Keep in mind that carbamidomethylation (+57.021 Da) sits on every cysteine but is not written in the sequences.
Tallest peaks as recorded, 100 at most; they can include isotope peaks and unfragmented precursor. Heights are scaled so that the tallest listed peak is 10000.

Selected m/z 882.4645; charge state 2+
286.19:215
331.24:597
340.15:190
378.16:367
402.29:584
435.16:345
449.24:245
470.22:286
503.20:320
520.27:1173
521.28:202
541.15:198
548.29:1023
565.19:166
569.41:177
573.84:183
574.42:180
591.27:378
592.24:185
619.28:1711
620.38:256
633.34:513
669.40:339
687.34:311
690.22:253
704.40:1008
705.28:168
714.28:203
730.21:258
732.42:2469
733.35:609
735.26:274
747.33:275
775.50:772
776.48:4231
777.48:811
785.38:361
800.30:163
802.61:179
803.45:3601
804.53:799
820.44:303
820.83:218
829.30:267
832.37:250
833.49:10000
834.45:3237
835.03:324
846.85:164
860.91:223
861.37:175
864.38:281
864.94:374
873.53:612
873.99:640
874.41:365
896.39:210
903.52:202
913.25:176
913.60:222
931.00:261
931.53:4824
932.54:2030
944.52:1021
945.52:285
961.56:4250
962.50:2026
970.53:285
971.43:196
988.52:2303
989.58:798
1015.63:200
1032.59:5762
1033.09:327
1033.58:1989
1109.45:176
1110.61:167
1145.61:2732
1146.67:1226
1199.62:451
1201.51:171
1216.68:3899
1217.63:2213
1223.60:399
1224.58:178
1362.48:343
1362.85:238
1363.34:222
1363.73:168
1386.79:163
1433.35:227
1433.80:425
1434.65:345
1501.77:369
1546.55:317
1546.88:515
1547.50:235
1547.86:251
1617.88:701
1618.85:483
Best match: YVDGIALAQGPNYALAK - near certain
Elemental formula: C81H126N20O24
Calculated mass: 1762.9254 Da
Error: -6.2 ppm
Intensity explained: 82%
From protein: very-long-chain (3R)-3-hydroxyacyl-CoA dehydratase (AB1Y20_007234, A0AB34IUV9)
Organism: Prymnesium parvum
Peak annotations: y3 331.24, b3 378.16, y4 402.29, b4 435.16, a5 520.27, b5 548.29, a6 591.27, b6 619.28, b6+i 620.38, a7 704.40, b7 732.42, b7+i 733.35, a8 775.50, y7 776.48, y7+i 777.48, b8-H2O 785.38, b8 803.45, b8+i 804.53, y8 833.49, y8+i 834.45, precursor-H2O^2 873.53, a9 903.52, b9-H2O 913.60, b9 931.53, b9+i 932.54, y9-NH3 944.52, y9-NH3+i 945.52, y9 961.56, y9+i 962.50, b10-H2O 970.53, b10 988.52, b10+i 989.58, y10 1032.59, y11 1145.61, y11+i 1146.67, y12 1216.68, y12+i 1217.63, b14 1433.80, b14+i 1434.65, y15 1501.77, b15 1546.88, b16 1617.88, b16+i 1618.85

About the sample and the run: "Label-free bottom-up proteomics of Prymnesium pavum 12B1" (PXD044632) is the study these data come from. Sample organism: Prymnesium parvum. Sample conditions: strain: 12B1; material: lyophilized cell pellet; extract: tryptic peptides (urea/SDS lysate). Proteins were proteolysed with trypsin. Precursors were fragmented using CID; instrument: Orbitrap Fusion. Fragment m/z values are accurate only to about 0.5.